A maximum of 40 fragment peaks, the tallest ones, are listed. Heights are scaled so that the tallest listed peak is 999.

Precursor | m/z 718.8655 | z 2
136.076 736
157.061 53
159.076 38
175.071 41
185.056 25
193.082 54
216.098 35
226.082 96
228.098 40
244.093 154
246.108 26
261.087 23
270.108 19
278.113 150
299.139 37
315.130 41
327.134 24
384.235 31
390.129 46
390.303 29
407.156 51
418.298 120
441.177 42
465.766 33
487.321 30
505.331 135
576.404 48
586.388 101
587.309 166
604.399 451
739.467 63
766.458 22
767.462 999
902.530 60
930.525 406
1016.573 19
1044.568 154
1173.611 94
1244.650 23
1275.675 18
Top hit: [TMTpro]-ISVYYNEASS
Estimated confidence: 0.99
Modified residues: a TMTpro tag on the N-terminus
Formula: C58[13C]7H98N12[15N]2O22
Bond coverage: 8 of 9
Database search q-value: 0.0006
Protein: Tubulin beta-3 chain (Tubb3, Q9ERD7)
Protein positions: 47-56
Organism: Mus musculus
Termini: one end was not made by the enzyme
Annotation: Imm-Y = 136.076, internal AS = 159.076, y2-H2O = 175.071, y2 = 193.082, internal NE-CO = 216.098, internal NE-H2O = 226.082, internal NE = 244.093, y3-H2O = 246.108, internal YN = 278.113, internal YY-CO = 299.139, internal NEA = 315.130, internal YY = 327.134, a1 = 390.303, internal YNE = 407.156, b1 = 418.298, internal YYN = 441.177, b2-H2O = 487.321, b2 = 505.331, a3 = 576.404, b3-H2O = 586.388, b3 = 604.399, a4 = 739.467, b4 = 767.462, a5 = 902.530, b5 = 930.525, a6 = 1016.573, b6 = 1044.568, b7 = 1173.611, b8 = 1244.650

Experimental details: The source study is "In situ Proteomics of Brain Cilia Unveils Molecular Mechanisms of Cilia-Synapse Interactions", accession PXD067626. Sample source (organism): Mus musculus. Recorded for this sample: extract: streptavidin-enriched biotinylated proteins; fraction: fraction 4. Protein digestion was performed with trypsin. The data were collected using HCD fragmentation.